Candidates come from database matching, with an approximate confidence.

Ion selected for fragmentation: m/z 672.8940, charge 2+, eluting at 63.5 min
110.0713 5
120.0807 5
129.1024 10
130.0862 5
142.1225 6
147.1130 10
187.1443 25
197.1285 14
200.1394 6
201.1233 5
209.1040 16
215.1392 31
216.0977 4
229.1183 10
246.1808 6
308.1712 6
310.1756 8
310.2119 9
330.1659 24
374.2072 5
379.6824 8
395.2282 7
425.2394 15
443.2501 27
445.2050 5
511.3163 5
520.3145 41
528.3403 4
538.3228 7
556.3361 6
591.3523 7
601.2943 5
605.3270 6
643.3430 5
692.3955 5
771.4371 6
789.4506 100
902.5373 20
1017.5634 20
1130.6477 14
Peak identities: y7 (789.4506); y4 (520.3145); b2 (215.1392); b4 (443.2501); a2 (187.1443); int. TLD (330.1659); y8 (902.5373); y9 (1017.5634); b4-H2O (425.2394); y10 (1130.6477); b2-H2O (197.1285); int. LD (229.1183); y1-H2O (129.1024); y1 (147.1130); b3-H2O (310.2119); y2 (310.1756); y5 (591.3523); y7²⁺ (395.2282); b5-H2O (538.3228); y7-H2O (771.4371); b5 (556.3361); int. LD-CO (201.1233); y6 (692.3955); int. PTAPLY (643.3430); y1-NH3 (130.0862); int. PLY (374.2072); a5 (528.3403)
Peptide: LTLDLPTAPLYK
Certainty: 99%
Mods: none | Calculated mass: 1343.7701 Da | Precursor error: +2.5 ppm | Explained intensity: 84% | Backbone bonds with an ion: 9 of 11 | Source protein: Ubiquitin carboxyl-terminal hydrolase 39 (USP39, Q53GS9) | Residues: 391-402 | Measured neutral mass: 1343.773 Da | Order not fixed by the main ion series: L1-T2, P9-L10

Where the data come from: Taxon: Homo sapiens. The experiment used HCD for fragmentation.